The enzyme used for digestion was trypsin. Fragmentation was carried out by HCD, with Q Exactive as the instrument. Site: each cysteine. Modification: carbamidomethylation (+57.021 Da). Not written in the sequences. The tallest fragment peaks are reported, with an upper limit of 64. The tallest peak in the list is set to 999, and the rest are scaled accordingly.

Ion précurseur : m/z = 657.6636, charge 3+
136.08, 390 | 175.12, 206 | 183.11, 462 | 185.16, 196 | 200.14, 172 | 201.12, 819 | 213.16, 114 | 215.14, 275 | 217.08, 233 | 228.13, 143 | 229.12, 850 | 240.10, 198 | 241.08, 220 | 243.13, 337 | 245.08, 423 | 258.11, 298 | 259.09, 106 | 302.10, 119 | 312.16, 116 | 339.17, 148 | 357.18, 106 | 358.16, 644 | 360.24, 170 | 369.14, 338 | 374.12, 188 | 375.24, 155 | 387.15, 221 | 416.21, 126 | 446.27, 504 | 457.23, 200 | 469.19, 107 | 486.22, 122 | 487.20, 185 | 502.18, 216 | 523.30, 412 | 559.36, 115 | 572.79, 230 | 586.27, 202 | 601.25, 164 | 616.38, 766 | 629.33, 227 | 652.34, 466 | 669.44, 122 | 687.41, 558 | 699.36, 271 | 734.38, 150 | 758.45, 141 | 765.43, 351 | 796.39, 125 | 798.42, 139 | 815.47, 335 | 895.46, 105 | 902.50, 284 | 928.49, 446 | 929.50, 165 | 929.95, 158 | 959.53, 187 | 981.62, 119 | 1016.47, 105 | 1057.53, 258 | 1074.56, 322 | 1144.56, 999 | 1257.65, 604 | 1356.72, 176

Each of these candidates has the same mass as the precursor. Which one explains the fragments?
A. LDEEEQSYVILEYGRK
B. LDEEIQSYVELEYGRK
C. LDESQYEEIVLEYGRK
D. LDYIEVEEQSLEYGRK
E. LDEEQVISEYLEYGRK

The answer is E, LDEEQVISEYLEYGRK. Matched b and y fragment ions: 7 for A, 7 for B, 6 for C, 5 for D and 14 for E.

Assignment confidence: 0.99
Marked peaks: 360.24 -> y3 +GRK, 523.30 -> y4 +Y, 652.34 -> y5 +E, 765.43 -> y6 +L, 928.49 -> y7 +Y, 1057.53 -> y8 +E, 1144.56 -> y9 +S, 572.79 -> y9^2, 1257.65 -> y10 +I, 629.33 -> y10^2, 1356.72 -> y11 +V, 229.12 -> b2 +LD, 358.16 -> b3 +E, 487.20 -> b4 +E, 734.38 -> y12-NH3^2, 469.19 -> b4-H2O, 201.12 -> a2, 185.16 -> internal-VI-CO, 200.14 -> internal-QV-CO, 213.16 -> internal-VI, 215.14 -> internal-LE-CO, 217.08 -> internal-SE, 228.13 -> internal-QV, 240.10 -> internal-EQ-H2O, 241.08 -> internal-EE-H2O, 243.13 -> internal-LE, 245.08 -> internal-DE, 258.11 -> internal-EQ, 259.09 -> internal-EE, 339.17 -> internal-EQV-H2O, 357.18 -> internal-EQV, 369.14 -> internal-EEQ-H2O, 374.12 -> internal-DEE, 387.15 -> internal-EEQ, 486.22 -> internal-EEQV, 502.18 -> internal-DEEQ, 136.08 -> immonium Y